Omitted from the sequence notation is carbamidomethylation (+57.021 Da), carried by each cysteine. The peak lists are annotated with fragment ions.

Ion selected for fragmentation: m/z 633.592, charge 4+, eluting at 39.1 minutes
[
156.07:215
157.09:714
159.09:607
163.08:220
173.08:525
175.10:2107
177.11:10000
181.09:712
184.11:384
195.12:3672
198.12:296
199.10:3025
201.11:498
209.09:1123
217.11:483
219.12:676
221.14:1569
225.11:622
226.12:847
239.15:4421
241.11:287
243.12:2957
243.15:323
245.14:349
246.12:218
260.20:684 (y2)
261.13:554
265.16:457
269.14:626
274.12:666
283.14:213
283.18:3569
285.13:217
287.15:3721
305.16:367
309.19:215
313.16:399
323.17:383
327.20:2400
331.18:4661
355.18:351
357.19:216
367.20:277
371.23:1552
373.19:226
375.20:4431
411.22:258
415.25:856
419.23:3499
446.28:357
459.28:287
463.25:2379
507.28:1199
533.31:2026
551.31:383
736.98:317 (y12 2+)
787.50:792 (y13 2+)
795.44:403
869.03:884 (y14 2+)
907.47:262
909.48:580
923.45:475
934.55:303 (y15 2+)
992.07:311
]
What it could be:
1. EDTGFNMYTFQGRIIKRTILK (90%)
Modifications: none; Calculated mass: 2530.3366 Da; Intensity explained: 4%; Cleavages seen: 5 of 20; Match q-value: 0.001; Species: Drosophila melanogaster; Precursor neutral mass: 2530.339 Da; Order not shown by the fragments: E1-N6, F10-I19, L20-K21

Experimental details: Derived from Drosophila melanogaster. For digestion, trypsin was used. The mass spectrometer used was Orbitrap Eclipse, with HCD as the fragmentation method.